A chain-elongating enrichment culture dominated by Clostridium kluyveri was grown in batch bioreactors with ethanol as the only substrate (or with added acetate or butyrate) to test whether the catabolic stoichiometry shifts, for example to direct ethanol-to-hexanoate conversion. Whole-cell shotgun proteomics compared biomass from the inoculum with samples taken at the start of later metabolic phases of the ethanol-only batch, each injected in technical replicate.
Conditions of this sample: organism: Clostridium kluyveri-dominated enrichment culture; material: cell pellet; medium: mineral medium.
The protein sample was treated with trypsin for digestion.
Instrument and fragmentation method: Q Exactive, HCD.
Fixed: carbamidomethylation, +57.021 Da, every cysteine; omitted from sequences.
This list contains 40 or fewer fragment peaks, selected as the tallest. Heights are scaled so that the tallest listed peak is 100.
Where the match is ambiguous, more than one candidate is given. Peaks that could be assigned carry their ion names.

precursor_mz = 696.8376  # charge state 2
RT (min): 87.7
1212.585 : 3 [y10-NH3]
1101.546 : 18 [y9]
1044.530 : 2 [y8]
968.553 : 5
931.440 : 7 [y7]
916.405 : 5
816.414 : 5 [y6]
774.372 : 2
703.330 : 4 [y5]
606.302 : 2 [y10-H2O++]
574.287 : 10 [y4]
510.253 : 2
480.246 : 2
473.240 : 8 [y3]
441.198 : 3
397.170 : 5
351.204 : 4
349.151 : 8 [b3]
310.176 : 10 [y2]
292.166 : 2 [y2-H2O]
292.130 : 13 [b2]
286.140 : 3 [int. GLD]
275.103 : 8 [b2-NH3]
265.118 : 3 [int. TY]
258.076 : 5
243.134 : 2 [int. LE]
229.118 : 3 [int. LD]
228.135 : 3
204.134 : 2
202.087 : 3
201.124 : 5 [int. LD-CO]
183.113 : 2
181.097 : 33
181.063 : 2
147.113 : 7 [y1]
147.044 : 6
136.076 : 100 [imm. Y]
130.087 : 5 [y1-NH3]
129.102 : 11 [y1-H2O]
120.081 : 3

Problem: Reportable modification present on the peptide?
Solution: Negative.

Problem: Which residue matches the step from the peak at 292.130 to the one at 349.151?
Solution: Gap of 57.021 observed, consistent with residue mass 57.021 for glycine (G).

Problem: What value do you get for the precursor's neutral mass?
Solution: With 1.00728 as the proton mass, (m/z − 1.00728) × 2 = 1391.661 Da.

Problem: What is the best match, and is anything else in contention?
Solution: YQGLDLETYYK, 0.99

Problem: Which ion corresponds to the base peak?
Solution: At m/z 136.076 the ion is imm. Y, which denotes the immonium ion of tyrosine.

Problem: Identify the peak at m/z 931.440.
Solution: m/z 931.440: y7, the last 7 residues (DLETYYK), charge 1+.

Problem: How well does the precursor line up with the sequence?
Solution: The mass error is -0.2 ppm, as the calculated m/z is 696.8377.

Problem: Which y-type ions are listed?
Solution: y1, y2, y3, y4, y5, y6, y7, y8 and y9.